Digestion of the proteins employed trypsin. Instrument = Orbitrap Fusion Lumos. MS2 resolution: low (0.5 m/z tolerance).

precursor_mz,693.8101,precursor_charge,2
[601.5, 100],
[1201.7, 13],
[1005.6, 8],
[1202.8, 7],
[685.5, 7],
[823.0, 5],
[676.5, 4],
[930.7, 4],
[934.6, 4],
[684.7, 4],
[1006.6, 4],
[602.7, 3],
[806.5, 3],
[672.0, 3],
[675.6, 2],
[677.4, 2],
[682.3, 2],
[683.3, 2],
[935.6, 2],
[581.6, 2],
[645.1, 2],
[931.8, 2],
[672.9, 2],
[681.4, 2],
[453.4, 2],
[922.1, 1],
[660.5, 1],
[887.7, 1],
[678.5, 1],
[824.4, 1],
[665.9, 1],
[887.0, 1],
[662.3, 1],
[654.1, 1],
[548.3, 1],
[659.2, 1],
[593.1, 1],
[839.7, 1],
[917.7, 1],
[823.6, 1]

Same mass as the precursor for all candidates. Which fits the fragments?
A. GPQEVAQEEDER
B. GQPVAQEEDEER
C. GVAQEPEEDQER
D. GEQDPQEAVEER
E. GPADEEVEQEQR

Best fit: B
Per candidate, the matched b and y ions number 3 for A, 10 for B, 1 for C, 0 for D and 2 for E.

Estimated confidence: almost certain
Fragment assignments: 601.5 (y10 2+), 806.5 (y6), 934.6 (y7), 935.6 (y7 M+1), 1005.6 (y8), 1006.6 (y8 M+1), 1201.7 (y10), 1202.8 (y10 M+1)